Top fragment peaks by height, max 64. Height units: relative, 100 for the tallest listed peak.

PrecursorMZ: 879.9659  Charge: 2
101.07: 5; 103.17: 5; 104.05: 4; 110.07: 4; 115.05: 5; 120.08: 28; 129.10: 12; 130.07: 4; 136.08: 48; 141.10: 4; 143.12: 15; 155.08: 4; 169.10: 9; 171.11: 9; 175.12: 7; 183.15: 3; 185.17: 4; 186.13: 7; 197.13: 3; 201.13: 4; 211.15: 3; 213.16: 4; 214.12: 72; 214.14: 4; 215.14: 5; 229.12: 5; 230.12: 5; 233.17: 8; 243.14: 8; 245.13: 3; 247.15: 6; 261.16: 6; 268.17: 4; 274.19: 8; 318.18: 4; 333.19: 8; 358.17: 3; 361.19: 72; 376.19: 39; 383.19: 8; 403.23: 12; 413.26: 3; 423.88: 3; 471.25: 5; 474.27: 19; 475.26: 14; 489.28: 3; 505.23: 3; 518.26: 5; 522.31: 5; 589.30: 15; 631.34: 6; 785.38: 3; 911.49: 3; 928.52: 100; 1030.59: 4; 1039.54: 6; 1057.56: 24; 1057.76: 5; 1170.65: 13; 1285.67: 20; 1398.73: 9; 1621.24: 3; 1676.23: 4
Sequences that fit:
1. [Carbamyl]-AVFLDLEPTVIDEVR (0.90)
Monoisotopic mass: 1757.9200 Da; Error: -1.5 ppm; Bonds covered: 12 of 14; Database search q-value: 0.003; Stretches of unproven order: P8-V10
Identified fragments:
m/z 175.12: y_1
m/z 274.19: y_2
m/z 403.23: y_3
m/z 518.26: y_4
m/z 631.34: y_5
m/z 928.52: y_8
m/z 1057.56: y_9
m/z 1170.65: y_10
m/z 1285.67: y_11
m/z 115.05: b_1
m/z 214.12: b_2
m/z 361.19: b_3
m/z 474.27: b_4
m/z 589.30: b_5
m/z 911.49: y_8-NH3
m/z 186.13: a_2
m/z 333.19: a_3
m/z 185.17: int(VI-CO)
m/z 201.13: int(TV)
m/z 213.16: int(VI)
m/z 215.14: int(LE-CO)
m/z 229.12: int(LD)
m/z 233.17: int(FL-CO)
m/z 243.14: int(LE)
m/z 247.15: int(VF)
m/z 261.16: int(FL)
m/z 358.17: int(DLE)
m/z 376.19: int(FLD)
m/z 471.25: int(LDLE)
m/z 475.26: int(VFLD)
m/z 120.08: immonium F

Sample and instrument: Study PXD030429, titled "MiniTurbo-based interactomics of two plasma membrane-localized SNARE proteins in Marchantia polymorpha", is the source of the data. Origin (species): Marchantia polymorpha. The digesting enzyme was trypsin. Instrument: Q Exactive (fragmentation by HCD).